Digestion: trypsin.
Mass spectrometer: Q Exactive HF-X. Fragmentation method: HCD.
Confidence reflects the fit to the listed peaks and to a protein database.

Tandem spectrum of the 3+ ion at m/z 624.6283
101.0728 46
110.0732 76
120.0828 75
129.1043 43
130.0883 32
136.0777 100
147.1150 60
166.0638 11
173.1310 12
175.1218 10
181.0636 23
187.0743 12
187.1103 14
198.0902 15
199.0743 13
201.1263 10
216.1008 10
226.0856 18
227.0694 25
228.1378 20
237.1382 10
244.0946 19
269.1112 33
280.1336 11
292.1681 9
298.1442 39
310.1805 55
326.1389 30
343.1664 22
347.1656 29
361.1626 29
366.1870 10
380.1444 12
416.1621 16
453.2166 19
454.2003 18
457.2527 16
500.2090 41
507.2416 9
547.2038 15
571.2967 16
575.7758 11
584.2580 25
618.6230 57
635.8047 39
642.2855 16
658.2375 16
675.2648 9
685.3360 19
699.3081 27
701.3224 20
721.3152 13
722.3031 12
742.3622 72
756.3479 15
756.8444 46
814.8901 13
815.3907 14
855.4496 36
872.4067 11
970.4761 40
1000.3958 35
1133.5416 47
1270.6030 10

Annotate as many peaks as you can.
147.1150 is y1, 310.1805 is y2, 457.2527 is y3, 571.2967 is y4, 685.3360 is y5, 742.3622 is y6, 855.4496 is y7, 970.4761 is y8, 1133.5416 is y9, 1270.6030 is y10, 635.8047 is y10++, 701.3224 is y11++, 814.8901 is y13++, 872.4067 is y14++, 244.0946 is b2, 343.1664 is b3, 129.1043 is y1-H2O, 130.0883 is y1-NH3, 292.1681 is y2-H2O, 756.3479 is y12-H2O++, 756.8444 is y12-NH3++, 226.0856 is b2-H2O, 227.0694 is b2-NH3, 326.1389 is b3-NH3, 453.2166 is b4-H2O, 454.2003 is b4-NH3, 584.2580 is b5-H2O, 721.3152 is b6-H2O, 722.3031 is b6-NH3, 361.1626 is b6-H2O++, 1000.3958 is b8-NH3, 500.2090 is b8-H2O++, 642.2855 is b11-H2O++, 699.3081 is b12-H2O++, 101.0728 is a1, 216.1008 is a2, 618.6230 is parent-H2O+++, 228.1378 is internal VQ, 269.1112 is internal MH, 416.1621 is internal HYD, 547.2038 is internal MHYD, 110.0732 is H immonium, 120.0828 is F immonium, 136.0777 is Y immonium, 815.3907 is y13++ iso1

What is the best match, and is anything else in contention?
#1 QDVQMHYDLGNNFYK 0.99

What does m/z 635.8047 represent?
m/z 635.8047 is y10++: the last 10 residues (HYDLGNNFYK), charge 2+.